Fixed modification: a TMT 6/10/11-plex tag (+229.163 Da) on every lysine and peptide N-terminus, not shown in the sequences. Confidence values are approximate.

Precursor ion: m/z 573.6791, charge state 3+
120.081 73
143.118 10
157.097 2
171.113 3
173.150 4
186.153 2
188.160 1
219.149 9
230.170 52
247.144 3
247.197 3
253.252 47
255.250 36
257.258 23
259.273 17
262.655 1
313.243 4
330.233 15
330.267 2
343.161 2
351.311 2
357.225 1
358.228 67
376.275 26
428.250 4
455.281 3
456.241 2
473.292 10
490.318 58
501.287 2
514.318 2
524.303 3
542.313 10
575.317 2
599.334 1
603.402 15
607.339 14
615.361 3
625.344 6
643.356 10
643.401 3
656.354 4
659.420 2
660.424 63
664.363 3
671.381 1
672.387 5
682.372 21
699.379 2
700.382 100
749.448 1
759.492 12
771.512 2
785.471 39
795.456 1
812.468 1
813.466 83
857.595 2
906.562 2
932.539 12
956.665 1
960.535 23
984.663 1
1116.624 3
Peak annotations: y1 (376.28); y2 (490.32); y3 (603.40); y4 (660.42); y5 (759.49); y6 (906.56); b1 (358.23); b2 (455.28); b3 (542.31); b4 (643.36); b5 (700.38); b6 (813.47); b7 (960.54); b9 (1116.62); y2-NH3 (473.29); y4-NH3 (643.40); b3-H2O (524.30); b4-H2O (625.34); b5-H2O (682.37); b6-H2O (795.46); a1 (330.23); a3 (514.32); a4 (615.36); a5 (672.39); a6 (785.47); a7 (932.54); int. GL-CO (143.12); int. VG (157.10); int. GL (171.11); int. FV-CO (219.15); int. FV (247.14); int. PSTG (343.16); imm(F) (120.08); tag ion (230.17)
Proposed peptide: QPSTGLFVGLNK (near certain, 99%)
Intensity explained: 80% | Cleavages seen: 11 of 11 | Taxon: Pisum sativum | Order taken from the database: none

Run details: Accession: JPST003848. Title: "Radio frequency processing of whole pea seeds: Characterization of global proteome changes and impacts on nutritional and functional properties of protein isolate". Organism(s): Lathyrus oleraceus subsp. oleraceus. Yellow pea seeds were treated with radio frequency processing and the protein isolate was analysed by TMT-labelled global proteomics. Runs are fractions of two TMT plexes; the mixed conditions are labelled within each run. The sample: material: seed protein isolate. Digestion of the proteins employed trypsin. Acquired on Q Exactive.